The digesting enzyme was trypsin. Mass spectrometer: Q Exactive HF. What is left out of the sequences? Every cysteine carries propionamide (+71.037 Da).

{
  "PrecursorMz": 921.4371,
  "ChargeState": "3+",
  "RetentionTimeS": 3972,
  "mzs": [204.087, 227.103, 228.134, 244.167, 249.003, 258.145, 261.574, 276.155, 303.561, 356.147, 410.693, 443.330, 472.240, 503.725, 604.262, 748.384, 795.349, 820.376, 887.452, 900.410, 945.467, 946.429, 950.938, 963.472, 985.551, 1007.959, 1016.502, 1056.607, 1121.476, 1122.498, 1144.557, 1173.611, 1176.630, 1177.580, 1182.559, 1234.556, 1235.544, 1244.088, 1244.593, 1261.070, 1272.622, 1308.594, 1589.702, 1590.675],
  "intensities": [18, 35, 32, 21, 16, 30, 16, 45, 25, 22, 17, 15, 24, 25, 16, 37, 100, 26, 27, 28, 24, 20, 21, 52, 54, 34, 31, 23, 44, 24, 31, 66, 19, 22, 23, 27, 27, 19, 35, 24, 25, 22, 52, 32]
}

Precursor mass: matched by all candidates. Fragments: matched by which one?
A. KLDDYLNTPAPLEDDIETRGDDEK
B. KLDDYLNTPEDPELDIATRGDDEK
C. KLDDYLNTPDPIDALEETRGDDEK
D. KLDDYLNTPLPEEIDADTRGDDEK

Answer: D

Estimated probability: 0.99
Peak labels: int. PE 227.103; y_2-H2O 258.145; y_2 276.155; int. PEE 356.147; y_7++ 410.693; b_4 472.240; y_9++ 503.725; b_6 748.384; y_14++ 795.349; y_7 820.376; y_16++ 900.410; b_8-H2O 945.467; y_17++ 950.938; b_8 963.472; y_18++ 1007.959; y_10 1121.476; b_10 1173.611; b_21-H2O++ 1177.580; y_11 1234.556; b_22-NH3++ 1235.544; b_22++ 1244.088; b_22++ M+1 1244.593; y_22++ 1261.070; b_23++ 1308.594; y_14 1589.702
Apparently also in the isolation window: NLETLQQELGIEGENR, 2+, precursor 921.96. Ions: b_2 228.134; y_8 887.452; y_9 1016.502; y_10 1144.557; y_11 1272.622